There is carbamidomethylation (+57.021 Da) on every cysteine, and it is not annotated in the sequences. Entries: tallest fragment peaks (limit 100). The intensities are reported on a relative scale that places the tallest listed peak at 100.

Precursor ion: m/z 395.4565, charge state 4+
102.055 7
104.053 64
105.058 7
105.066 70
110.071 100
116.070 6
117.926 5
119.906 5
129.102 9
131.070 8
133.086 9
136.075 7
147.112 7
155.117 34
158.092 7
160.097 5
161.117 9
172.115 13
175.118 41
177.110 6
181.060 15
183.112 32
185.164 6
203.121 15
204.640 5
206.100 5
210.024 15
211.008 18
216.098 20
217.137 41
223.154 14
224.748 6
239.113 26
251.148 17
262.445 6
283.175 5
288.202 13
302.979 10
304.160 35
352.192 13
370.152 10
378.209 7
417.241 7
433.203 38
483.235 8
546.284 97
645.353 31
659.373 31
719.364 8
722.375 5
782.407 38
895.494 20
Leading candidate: SQVMTHLHVIEER (prob. 0.99)
Modified residues: none; Elemental formula: C67H111N21O21S; Monoisotopic mass: 1577.7984 Da; Mass error: -1.0 ppm; Share of listed intensity explained: 56%; Cleavages seen: 8 of 12; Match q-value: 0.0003; Protein match: Amyloid beta precursor like protein 2 (APLP2, Q06481); Protein's organism: Homo sapiens; Residues whose order the peaks leave open: S1-Q2, V3-H6
Peak annotations: 102.055 E immonium | 104.053 M immonium | 105.058 M immonium isotope | 110.071 H immonium | 158.092 y1-NH3 | 175.118 y1 | 216.098 b2 | 223.154 HL-CO internal | 239.113 TH internal | 251.148 HL internal | 304.160 y2 | 370.152 MTH internal | 433.203 y3 | 483.235 MTHL internal | 546.284 y4 | 645.353 y5 | 782.407 y6 | 895.494 y7

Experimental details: Organism(s): Homo sapiens. The sample: material: cultured cells incubated with human plasma; treatment: human plasma and biotin (TurboID proximity labeling); extract: streptavidin pull-down of biotinylated proteins. Protease for the digest: trypsin. The spectra come from Q Exactive, and fragmentation was by HCD.